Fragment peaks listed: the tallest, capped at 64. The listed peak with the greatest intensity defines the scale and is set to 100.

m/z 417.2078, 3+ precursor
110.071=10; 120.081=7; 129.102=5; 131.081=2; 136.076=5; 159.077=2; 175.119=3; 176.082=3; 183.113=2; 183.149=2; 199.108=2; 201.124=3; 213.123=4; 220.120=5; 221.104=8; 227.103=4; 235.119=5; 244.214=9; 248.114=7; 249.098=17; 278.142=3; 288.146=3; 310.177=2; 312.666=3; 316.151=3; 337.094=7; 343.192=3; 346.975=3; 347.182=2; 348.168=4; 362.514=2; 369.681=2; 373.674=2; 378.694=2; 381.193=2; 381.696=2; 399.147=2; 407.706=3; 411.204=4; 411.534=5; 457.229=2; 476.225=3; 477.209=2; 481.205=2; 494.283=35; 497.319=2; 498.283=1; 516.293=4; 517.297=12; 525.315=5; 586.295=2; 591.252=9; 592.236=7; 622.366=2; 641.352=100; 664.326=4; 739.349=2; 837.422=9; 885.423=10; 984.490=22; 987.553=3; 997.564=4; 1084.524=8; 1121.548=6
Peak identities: 641.35 y4, 378.69 y5(2+), 885.42 y6, 984.49 y7, 1121.55 y8, 1084.52 b8, 312.67 y4-NH3(2+), 739.35 y5-NH3, 248.11 b2-H2O, 249.10 b2-NH3, 347.18 b3-H2O, 348.17 b3-NH3, 476.23 b4-H2O, 477.21 b4-NH3, 591.25 b5-H2O, 592.24 b5-NH3, 411.20 prec-H2O(3+), 411.53 prec-NH3(3+), 481.21 internal HVED, 110.07 immonium H, 120.08 immonium F, 136.08 immonium Y
Leading candidate: QHVEDYRRF 0.99
Monoisotopic mass: 1248.6000 Da | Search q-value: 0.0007 | Organism: Homo sapiens | Measured neutral mass: 1248.602 Da

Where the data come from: The sample comes from Homo sapiens. Recorded for this sample: material: primary tumor tissue (colon); clinical group: colorectal adenocarcinoma; extract: HLA class I peptides (W6/32 immunoprecipitation). Proteolytic digestion was not part of the sample preparation. The experiment used Orbitrap Ascend as its mass spectrometer.